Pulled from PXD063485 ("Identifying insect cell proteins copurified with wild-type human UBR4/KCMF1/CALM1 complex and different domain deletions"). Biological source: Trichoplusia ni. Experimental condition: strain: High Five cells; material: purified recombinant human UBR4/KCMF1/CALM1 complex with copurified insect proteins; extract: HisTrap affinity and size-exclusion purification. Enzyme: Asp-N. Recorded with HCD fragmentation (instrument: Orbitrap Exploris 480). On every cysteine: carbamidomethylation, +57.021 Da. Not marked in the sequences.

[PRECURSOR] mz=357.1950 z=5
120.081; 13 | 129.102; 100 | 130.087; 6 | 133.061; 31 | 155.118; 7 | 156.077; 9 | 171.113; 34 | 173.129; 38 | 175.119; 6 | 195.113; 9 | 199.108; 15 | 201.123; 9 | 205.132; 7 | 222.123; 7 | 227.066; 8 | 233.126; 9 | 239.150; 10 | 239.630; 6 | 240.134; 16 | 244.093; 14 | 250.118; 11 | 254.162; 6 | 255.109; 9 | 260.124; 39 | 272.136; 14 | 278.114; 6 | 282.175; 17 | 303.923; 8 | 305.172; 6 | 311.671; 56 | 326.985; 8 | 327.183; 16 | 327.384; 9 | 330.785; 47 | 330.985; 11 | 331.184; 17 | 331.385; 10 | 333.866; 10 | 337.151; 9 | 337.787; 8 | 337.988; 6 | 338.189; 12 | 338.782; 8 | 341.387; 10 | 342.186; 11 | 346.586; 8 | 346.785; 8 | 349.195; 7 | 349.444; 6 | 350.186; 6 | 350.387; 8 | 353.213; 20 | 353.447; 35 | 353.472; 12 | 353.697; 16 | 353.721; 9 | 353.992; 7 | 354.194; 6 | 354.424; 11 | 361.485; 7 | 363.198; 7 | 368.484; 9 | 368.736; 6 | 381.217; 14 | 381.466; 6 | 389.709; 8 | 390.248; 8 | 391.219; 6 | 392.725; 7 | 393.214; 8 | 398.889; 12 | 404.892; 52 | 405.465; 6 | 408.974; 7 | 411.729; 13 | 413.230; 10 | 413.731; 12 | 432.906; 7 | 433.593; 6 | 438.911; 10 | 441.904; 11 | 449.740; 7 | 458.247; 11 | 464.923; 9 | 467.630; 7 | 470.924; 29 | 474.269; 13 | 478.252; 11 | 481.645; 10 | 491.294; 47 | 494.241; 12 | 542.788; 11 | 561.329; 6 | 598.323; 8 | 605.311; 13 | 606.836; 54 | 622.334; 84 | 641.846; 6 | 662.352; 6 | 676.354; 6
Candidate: DQKPTPRHSIMTRSK
Est. probability: 99%
Formula: C74H128N26O23S | Error: +1.1 ppm | Intensity explained: 36% | Protein match: Longitudinals lacking protein, isoforms F/I/K/T-like isoform X4 (LOC113498135, A0A7E5VZX1) | Location: 252-266 | Taxon: Trichoplusia ni | Precursor neutral mass: 1780.939 Da
Identified fragments: 390.248 y3, 491.294 y4, 622.334 y5, 311.671 y5++, 411.729 y7++, 606.836 y10++, 404.892 y10+++, 470.924 y12+++, 244.093 b2, 129.102 y1-H2O, 130.087 y1-NH3, 474.269 y4-NH3, 605.311 y5-NH3, 598.323 y10-NH3++, 227.066 b2-NH3, 391.219 internal-PRH, 478.252 internal-PRHS, 676.354 internal-PTPRHS